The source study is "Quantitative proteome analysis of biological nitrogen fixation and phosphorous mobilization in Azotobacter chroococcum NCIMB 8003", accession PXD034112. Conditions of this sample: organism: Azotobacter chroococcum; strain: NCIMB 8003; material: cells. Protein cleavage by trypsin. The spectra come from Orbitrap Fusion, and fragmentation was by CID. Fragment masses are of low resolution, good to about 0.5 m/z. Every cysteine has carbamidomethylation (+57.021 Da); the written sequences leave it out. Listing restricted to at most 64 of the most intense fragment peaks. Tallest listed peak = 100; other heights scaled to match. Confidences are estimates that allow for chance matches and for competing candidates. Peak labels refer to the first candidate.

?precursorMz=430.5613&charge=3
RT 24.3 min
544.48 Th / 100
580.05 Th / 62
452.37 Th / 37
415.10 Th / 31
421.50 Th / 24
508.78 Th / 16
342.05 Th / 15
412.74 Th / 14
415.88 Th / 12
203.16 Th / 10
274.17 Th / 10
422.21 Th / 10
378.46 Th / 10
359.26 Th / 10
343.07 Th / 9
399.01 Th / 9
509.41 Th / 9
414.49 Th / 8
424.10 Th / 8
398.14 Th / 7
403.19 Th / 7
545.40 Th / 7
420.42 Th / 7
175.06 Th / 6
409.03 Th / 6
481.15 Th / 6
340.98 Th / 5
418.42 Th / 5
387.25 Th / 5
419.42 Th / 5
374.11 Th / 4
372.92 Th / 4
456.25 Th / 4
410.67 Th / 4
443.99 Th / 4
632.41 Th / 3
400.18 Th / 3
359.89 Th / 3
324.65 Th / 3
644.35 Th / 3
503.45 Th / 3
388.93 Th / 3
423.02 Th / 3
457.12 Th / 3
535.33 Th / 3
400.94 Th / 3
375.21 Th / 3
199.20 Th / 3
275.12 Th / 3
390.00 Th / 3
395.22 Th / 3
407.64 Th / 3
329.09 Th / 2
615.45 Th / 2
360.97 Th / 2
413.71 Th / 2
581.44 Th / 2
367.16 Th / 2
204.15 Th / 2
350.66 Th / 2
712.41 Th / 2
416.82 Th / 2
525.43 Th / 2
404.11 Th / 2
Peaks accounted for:
y11++: 544.48
y12++: 580.05
y9++: 452.37
b2: 203.16
b3: 274.17
y7++ or a4: 359.26
b4: 387.25
Candidates, best first: {"MAALGEENAKAGK": 0.99}
PTMs: none
Formula: C53H92N16O19S
Theoretical neutral mass: 1288.6445 Da
Error: +13.6 ppm
Matched intensity: 41%
Bond coverage: 4 of 12
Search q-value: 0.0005
Precursor neutral mass: 1288.662 Da
Order not shown by the fragments: G5-K13